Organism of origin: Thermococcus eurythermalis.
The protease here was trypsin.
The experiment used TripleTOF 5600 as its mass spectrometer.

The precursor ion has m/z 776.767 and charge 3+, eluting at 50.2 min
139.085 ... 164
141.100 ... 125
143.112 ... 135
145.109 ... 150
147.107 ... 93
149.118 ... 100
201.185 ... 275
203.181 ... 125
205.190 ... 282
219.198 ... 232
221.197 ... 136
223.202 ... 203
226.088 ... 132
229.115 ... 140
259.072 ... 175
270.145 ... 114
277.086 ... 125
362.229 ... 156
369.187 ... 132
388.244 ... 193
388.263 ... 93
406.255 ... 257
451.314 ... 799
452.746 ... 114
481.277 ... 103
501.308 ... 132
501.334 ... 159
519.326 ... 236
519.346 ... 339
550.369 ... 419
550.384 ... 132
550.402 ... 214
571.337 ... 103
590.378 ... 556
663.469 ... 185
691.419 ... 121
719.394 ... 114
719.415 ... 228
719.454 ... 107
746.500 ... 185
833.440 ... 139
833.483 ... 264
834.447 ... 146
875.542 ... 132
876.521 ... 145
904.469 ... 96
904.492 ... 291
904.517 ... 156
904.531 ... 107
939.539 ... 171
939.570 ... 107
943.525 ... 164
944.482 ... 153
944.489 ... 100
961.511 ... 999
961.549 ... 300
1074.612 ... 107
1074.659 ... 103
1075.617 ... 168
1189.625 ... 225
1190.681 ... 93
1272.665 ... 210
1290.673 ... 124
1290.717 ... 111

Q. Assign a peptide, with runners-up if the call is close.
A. (+304.21)-TLAENAGLDTVEM(+15.99)LVK(+304.21)
Reliability: 0.99

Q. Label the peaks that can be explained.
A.
b(7) 961.511
y(1) 451.314
b(3) 590.378
b(2) 519.346
b(6) 904.492
b(1) 406.255
b(4) 719.415
b(9) 1189.625
b(10)-H2O 1272.665
y(3) 663.469
y(4)-CH4SO 746.500
EM(+15.99)-H2O internal 259.072
y(5) 939.539
b(7)-H2O 943.525
b(2)-H2O 501.334
b(5)+i 834.447
LD internal 229.115
b(5) 833.440
y(2) 550.384
y(5)-CH4SO 875.542
EM(+15.99) internal 277.086
b(10) 1290.673
a(4) 691.419
b(8) 1074.612
b(7)-NH3 944.489
y(8)-CH4SO 1190.681

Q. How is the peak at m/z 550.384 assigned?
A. The identity of the m/z 550.384 peak is y(2): the last 2 residues (VK), charge 1+.